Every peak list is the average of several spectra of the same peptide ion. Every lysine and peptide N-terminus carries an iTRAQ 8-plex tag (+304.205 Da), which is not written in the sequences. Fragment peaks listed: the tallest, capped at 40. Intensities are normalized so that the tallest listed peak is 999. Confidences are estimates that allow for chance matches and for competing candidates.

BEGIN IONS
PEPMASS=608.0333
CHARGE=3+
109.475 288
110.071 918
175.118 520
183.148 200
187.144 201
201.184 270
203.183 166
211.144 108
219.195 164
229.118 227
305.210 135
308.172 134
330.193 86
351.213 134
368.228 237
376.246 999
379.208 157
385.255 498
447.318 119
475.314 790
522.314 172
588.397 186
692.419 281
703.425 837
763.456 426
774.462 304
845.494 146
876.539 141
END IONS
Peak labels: 175.118 y(1), 385.255 y(3), 522.314 y(4), 692.419 y(6), 763.456 y(7), 876.539 y(8), 376.246 b(1), 475.314 b(2), 588.397 b(3), 703.425 b(4), 774.462 b(5), 845.494 b(6), 368.228 y(3)-NH3, 447.318 a(2), 183.148 int(PL-CO), 211.144 int(PL), 229.118 int(LD), 308.172 int(GLH), 379.208 int(AGLH), 110.071 immonium H, 305.210 cleaved tag
Sequence: AVLDAATIAGLHPLR - 99%
Modified residues: only the fixed ones | Chemical formula: C75[13C]7H140N23[15N]O22 | Explained intensity: 85% | Bond coverage: 12 of 14 | Protein match: Heat shock 70 kDa protein 14 (HSP70-14, Q9S7C0) | Taxon: Arabidopsis thaliana

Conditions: This sample is of Arabidopsis thaliana origin. The technique used to fragment the peptides was HCD.